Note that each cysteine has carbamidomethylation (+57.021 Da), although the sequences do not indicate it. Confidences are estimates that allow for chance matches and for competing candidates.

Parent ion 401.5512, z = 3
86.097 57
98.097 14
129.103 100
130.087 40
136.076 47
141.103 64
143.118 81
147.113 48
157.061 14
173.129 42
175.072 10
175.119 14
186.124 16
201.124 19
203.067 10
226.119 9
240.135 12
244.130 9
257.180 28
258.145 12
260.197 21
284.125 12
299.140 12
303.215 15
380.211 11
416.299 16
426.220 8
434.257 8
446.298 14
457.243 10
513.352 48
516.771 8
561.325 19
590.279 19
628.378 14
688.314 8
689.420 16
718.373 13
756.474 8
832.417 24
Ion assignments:
86.10	immonium L/I
129.10	y1-H2O
130.09	y1-NH3
147.11	y1
186.12	b3++
240.14	b2-H2O
258.15	b2
260.20	y2
Leading candidate: KELNIN[Deamidated]N[Deamidated]NIK with an M+1 precursor, 20%; else KELNIN[Deamidated]NN[Deamidated]IK with an M+1 precursor, 20%; else KELNINN[Deamidated]N[Deamidated]IK with an M+1 precursor, 20%; else KELNIN[Deamidated]N[Deamidated]N[Deamidated]IK, 20%; else something else, 20%

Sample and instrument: Origin (species): Borreliella burgdorferi. Conditions of this sample: run type: fraction series; strain: B31-5A4; extract: total proteome, high pH reversed-phase fractionation; fraction: fraction 8.